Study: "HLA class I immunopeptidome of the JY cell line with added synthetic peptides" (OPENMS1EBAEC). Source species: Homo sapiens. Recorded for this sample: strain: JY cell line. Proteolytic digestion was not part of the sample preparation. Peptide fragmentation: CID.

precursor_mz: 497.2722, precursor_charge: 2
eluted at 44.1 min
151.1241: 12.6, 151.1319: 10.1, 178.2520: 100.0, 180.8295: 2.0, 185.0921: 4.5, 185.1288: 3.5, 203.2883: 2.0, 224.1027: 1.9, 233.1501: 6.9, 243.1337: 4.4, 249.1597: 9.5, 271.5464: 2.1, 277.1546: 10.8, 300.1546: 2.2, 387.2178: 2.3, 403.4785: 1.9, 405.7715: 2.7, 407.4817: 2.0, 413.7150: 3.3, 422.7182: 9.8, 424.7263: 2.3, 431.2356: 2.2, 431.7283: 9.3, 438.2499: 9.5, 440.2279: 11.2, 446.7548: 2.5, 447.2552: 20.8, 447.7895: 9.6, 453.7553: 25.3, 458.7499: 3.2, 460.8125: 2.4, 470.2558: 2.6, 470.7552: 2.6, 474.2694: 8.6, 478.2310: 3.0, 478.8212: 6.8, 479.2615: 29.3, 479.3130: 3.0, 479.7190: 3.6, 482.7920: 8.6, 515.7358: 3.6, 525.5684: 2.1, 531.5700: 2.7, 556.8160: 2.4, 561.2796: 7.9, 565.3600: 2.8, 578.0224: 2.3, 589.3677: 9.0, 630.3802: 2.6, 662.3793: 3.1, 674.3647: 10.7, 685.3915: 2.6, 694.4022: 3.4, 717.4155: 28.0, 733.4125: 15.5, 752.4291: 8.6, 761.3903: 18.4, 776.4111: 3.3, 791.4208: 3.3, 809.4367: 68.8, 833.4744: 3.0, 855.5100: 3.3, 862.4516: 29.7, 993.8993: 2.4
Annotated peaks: 233.1501 = y2 +TL | 589.3677 = y5 +RLS | 752.4291 = y6 +Y | 453.7553 = y8(2+) +PG | 185.0921 = b2 +SP | 561.2796 = b5 +GYR | 674.3647 = b6 +L | 761.3903 = b7 +S | 862.4516 = b8 +T | 431.7283 = b8(2+) | 224.1027 = b3-H2O | 422.7182 = b8-H2O(2+)
Peptide candidates: {"SPGYRLSTL": "99%"}
Modified residues: none
Molecular formula: C44H72N12O14
Monoisotopic mass: 992.5291 Da
Precursor error: +0.8 ppm
Intensity explained: 24%
Protein match: Mediator of RNA polymerase II transcription subunit 14 (MED14, O60244)
Position in protein: 46-54
Taxon: Homo sapiens